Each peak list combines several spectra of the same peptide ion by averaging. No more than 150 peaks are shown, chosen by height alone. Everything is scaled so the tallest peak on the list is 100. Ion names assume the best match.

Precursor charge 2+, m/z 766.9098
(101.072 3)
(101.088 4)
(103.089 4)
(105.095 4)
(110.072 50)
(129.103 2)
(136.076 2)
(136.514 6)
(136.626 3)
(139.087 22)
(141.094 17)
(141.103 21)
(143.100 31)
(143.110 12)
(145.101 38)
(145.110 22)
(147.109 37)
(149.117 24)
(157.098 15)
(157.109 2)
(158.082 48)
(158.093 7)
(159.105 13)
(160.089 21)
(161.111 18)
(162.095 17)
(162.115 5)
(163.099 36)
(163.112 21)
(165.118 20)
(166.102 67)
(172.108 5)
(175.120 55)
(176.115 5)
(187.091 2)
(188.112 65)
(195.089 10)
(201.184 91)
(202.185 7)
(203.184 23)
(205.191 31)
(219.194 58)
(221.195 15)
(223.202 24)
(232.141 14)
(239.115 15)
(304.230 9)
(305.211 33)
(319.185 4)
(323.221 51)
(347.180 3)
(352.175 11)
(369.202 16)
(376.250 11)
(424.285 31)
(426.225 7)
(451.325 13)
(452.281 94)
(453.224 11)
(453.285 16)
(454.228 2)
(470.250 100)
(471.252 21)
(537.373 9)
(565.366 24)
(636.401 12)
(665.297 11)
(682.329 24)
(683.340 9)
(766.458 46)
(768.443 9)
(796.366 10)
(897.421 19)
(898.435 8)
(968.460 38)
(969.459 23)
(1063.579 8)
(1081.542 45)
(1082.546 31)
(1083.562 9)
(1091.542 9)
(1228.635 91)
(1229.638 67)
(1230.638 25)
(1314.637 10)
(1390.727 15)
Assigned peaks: 110.072 is imm(H), 157.109 is y1-H2O, 158.093 is y1-NH3, 175.120 is y1, 232.141 is y2, 305.211 is tag ion, 352.175 is y3-NH3, 369.202 is y3, 424.285 is a1, 452.281 is b1, 453.224 is y4-NH3, 453.285 is b1 isotope, 454.228 is y4-NH3 isotope, 470.250 is y4, 471.252 is y4 isotope, 537.373 is a2, 565.366 is b2, 636.401 is b3, 665.297 is y6-NH3, 682.329 is y6, 683.340 is y6 isotope, 796.366 is y7, 897.421 is y8, 898.435 is y8 isotope, 968.460 is y9, 969.459 is y9 isotope, 1063.579 is b7, 1081.542 is y10, 1082.546 is y10 isotope, 1083.562 is y10 2nd isotope
Peptide candidates:
* [+304.2054]-FIATNPDTHGR: 99%
Modified residues: an iTRAQ 8-plex tag on the N-terminus
Theoretical neutral mass: 1531.8050 Da
Bond coverage: 9 of 10
Source protein: Ribonucleotide monophosphatase NagD (nagD, P0AF24)
Protein positions: 140-150
Order not fixed by the main ion series: P6-D7

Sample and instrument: Sample from Escherichia coli. Fragmentation used: HCD.